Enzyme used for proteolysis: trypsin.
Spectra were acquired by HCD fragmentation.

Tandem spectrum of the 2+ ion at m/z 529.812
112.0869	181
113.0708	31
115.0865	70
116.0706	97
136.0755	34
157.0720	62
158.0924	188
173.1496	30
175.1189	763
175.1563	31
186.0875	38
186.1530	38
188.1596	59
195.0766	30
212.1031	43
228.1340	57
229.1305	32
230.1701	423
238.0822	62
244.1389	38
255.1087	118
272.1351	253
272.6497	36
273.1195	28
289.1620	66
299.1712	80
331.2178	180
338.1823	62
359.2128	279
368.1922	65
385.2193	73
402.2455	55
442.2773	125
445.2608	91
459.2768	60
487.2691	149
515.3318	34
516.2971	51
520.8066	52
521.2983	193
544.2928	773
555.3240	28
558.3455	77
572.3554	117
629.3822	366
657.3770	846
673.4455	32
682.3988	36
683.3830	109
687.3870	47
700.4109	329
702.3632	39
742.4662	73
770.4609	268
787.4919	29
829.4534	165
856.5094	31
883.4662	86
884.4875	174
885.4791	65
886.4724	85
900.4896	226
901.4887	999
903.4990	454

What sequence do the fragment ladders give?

For precursor m/z 529.812 and charge 2+: neutral mass 1057.609 Da.

y series, reading in from the C-terminus, initial value water plus a proton (19.018):
y1 175.1189: +156.1011 = R
y2 289.1620: +114.0431 = N
y3 402.2455: +113.0835 = L/I
y4 515.3318: +113.0863 = L/I
y5 572.3554: +57.0236 = G
y6 700.4109: +128.0555 = Q
Delta mass, final y ion to intact peptide (MH+): 358.21 = E with the terminal +229.16

b fragments, read from the N-terminus, starting with one proton (1.007):
b1 359.2128: +358.2055 = E with the terminal +229.16
b2 487.2691: +128.0563 = Q
b3 544.2928: +57.0237 = G
b4 657.3770: +113.0842 = L/I
b5 770.4609: +113.0839 = L/I
What remains between the final b ion and the whole peptide (MH+, less water)? 270.15 = a gap, perhaps N + R

The matching peptide is [TMT6plex]-EQGLLNR; 1057.608 Da is its calculated mass. Note that the steps do not separate L from I.

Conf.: 0.99
Marked peaks: 112.09 = imm. R-NH3; 158.09 = y1-NH3; 175.12 = y1; 186.09 = int(QG); 228.13 = int(LN); 230.17 = whole tag; 272.14 = y2-NH3; 289.16 = y2; 299.17 = int(QGL); 331.22 = a1; 359.21 = b1; 385.22 = y3-NH3; 402.25 = y3; 459.28 = a2; 487.27 = b2; 515.33 = y4; 516.30 = a3; 520.81 = prec-H2O++; 521.30 = prec-NH3++; 544.29 = b3; 555.32 = y5-NH3; 572.36 = y5; 629.38 = a4; 657.38 = b4; 683.38 = y6-NH3; 700.41 = y6; 742.47 = a5; 770.46 = b5